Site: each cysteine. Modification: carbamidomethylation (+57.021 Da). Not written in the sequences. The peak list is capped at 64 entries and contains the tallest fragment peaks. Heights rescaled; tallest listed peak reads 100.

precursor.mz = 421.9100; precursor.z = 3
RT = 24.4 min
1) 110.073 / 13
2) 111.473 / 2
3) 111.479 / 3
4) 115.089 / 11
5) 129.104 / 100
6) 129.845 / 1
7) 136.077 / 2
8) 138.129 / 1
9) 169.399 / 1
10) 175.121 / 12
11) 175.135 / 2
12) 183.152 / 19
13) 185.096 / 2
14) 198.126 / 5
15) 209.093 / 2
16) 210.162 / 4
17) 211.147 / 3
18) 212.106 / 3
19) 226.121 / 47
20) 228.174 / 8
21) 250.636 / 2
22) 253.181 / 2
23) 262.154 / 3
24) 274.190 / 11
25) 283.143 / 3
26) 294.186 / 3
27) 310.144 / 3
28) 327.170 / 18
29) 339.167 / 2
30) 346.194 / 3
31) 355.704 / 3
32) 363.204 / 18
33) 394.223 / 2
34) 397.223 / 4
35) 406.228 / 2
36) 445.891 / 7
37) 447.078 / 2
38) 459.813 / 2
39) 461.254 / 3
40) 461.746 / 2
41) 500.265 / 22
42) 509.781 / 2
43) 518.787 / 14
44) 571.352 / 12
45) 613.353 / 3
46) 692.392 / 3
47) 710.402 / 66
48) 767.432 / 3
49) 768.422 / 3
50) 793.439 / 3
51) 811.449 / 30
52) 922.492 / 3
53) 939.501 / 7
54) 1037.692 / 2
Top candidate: KVPQTPLHTSR
Confidence in the match: very strong, 99%
Elemental formula: C55H94N18O16; Monoisotopic mass: 1262.7095 Da; Precursor mass error: -1.1 ppm; Backbone bonds with an ion: 9 of 10; Source protein: MAP kinase-activated protein kinase 2 (MAPKAPK2, P49137); Taxon: Homo sapiens; Observed mass: 1262.708 Da; Stretches of unproven order: K1-V2
Fragment ions:
| m/z | ion |
|---|---|
| 710.40 | y6 |
| 226.12 | int. PQ |
| 811.45 | y7 |
| 500.27 | y4 |
| 327.17 | int. PQT |
| 363.20 | y3 |
| 518.79 | y9 2+ |
| 110.07 | imm(H) |
| 175.12 | y1 |
| 228.17 | b2 |
| 939.50 | y8 |
| 198.13 | int. PQ-CO |
| 210.16 | b2-H2O |
| 397.22 | y7-H2O 2+ |
| 211.15 | b2-NH3 |
| 262.15 | y2 |
| 922.49 | y8-NH3 |
| 692.39 | y6-H2O |
| 461.25 | y8-H2O 2+ |
| 346.19 | y9 3+ |
| 613.35 | y5 |
| 793.44 | y7-H2O |
| 355.70 | y6 2+ |
| 250.64 | y4 2+ |
| 509.78 | y9-H2O 2+ |
| 406.23 | y7 2+ |
| 461.75 | y8-NH3 2+ |

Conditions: Sample source (organism): Homo sapiens. Fragmented by HCD.